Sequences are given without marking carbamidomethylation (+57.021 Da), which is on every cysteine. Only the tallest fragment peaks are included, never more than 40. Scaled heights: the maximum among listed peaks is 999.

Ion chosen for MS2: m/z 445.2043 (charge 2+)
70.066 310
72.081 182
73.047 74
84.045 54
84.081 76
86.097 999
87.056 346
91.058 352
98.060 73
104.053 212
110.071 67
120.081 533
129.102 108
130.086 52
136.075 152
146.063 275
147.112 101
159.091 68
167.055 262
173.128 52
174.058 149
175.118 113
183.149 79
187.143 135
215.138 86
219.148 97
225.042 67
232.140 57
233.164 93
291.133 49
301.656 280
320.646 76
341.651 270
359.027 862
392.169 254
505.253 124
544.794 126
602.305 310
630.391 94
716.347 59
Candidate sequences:
* [Acetyl]-MNPLCGR 0.99
Modifications: acetylation on the N-terminus
Cleavages seen: 6 of 6
Protein match: LIM and SH3 domain protein 1 (LASP1, A0A671W8L0)
Position in protein: 1-7
Species: Sparus aurata
Measured neutral mass: 888.394 Da
Residues whose order the peaks leave open: none
Peak assignments:
70.07	P immonium
86.10	L/I immonium
87.06	N immonium
104.05	M immonium
146.06	a1
174.06	b1
175.12	y1
232.14	y2
301.66	y5²⁺
392.17	y3
505.25	y4
602.31	y5
716.35	y6

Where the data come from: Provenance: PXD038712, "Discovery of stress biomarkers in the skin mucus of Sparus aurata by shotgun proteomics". The sample material stems from Sparus aurata. Sample conditions: material: skin mucus; treatment: hypoxia. The digestion used trypsin. Mass spectrometer used: Q Exactive.